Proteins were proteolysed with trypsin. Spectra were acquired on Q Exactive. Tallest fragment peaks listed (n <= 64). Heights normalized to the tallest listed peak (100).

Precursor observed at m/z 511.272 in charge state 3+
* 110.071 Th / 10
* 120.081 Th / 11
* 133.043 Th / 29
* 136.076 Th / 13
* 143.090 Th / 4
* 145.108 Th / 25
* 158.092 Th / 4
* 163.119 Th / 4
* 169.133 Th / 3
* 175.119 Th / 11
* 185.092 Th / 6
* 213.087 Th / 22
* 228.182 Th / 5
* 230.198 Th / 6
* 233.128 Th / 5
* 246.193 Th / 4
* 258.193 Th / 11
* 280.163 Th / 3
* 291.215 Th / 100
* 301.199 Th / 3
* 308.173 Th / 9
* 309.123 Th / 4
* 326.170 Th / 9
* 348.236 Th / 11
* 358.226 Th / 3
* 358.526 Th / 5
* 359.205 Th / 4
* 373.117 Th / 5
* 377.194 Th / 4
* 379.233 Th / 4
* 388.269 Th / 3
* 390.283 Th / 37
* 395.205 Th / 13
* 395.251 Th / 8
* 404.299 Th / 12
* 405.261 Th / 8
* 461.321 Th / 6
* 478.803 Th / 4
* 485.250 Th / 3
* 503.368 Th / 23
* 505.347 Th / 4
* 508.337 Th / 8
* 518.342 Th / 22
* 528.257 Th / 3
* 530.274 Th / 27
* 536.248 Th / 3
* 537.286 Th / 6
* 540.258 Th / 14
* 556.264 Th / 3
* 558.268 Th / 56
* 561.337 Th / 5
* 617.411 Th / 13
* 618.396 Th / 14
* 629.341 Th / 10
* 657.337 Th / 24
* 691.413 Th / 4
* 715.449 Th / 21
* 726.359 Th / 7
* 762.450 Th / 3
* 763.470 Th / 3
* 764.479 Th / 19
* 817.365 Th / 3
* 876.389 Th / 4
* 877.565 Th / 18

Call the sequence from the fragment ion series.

Neutral mass 1530.794 Da (precursor m/z 511.272, 3+).

We read the y series from the C-terminus, starting from water plus a proton (19.018):
y1 291.215: +272.197 = K(+144.10)
y2 390.283: +99.068 = V
y3 503.368: +113.085 = L/I
y4 618.396: +115.028 = D
y5 715.449: +97.053 = P
The whole peptide (MH+) lies 816.35 above the last y ion, matching a gap, left open

b series read N-terminus first; origin at a proton (1.007):
b1 308.173: +307.166 = Y with the terminal +144.10
b2 395.205: +87.032 = S
b3 558.268: +163.063 = Y
b4 657.337: +99.069 = V
b5 817.365: +160.028 = C(+57.02)

The peptide matched here is (+144.10)-YSYVC(+57.02)PDLVK(+144.10); its mass is calculated as 1530.800 Da. Caveat: nothing in these steps tells L from I.

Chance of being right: 99%
Peak annotations:
mz,ion
291.215,y(1)
390.283,y(2)
503.368,y(3)
618.396,y(4)
715.449,y(5)
358.226,y(5) 2+
308.173,b(1)
395.205,b(2)
558.268,b(3)
657.337,b(4)
817.365,b(5)
377.194,b(2)-H2O
540.258,b(3)-H2O
530.274,a(3)
629.341,a(4)
185.092,internal PD-CO
213.087,internal PD
326.170,internal PDL
373.117,internal C(+57.02)PD
133.043,immonium C(cam)
136.076,immonium Y
145.108,cleaved tag